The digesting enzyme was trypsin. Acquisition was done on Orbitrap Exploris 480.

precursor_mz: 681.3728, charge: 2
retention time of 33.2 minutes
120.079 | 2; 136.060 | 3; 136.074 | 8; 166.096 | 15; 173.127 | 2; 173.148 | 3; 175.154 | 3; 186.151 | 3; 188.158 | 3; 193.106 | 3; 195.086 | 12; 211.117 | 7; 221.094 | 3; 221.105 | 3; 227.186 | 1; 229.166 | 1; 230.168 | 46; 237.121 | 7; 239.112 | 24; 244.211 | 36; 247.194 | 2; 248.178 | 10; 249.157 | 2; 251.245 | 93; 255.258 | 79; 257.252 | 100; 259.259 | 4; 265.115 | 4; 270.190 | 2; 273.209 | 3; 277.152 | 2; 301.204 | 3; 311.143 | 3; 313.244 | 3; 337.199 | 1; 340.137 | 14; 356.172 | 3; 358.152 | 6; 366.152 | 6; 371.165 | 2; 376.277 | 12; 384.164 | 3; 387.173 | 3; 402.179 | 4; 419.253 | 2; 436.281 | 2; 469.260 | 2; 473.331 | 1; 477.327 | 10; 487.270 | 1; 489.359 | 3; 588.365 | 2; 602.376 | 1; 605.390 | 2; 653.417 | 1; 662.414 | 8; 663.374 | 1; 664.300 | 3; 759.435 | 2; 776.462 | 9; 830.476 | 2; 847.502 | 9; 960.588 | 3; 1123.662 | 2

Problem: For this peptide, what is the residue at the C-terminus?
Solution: Lysine (K).

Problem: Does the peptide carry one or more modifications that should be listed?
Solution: Yes, it bears a TMT 6/10/11-plex tag on K10.

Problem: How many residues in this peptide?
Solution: The peptide is 10 residues long.

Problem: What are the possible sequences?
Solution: HTYLANGQTK[+229.1629] - 99%

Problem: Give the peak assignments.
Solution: y1 at 376.277, y2 at 477.327, y3 at 605.390, y4 at 662.414, y5 at 776.462, y6 at 847.502, y7 at 960.588, b2 at 239.112, b3 at 402.179, y3-NH3 at 588.365, y5-NH3 at 759.435, y6-NH3 at 830.476, b2-H2O at 221.105, b3-H2O at 384.164, a2 at 211.117, imm(Y) at 136.074

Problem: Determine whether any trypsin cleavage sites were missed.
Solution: Zero missed sites.

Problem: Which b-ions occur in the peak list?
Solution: b2 and b3.

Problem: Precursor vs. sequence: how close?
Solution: Calculated m/z 681.3724 implies an error of +0.6 ppm.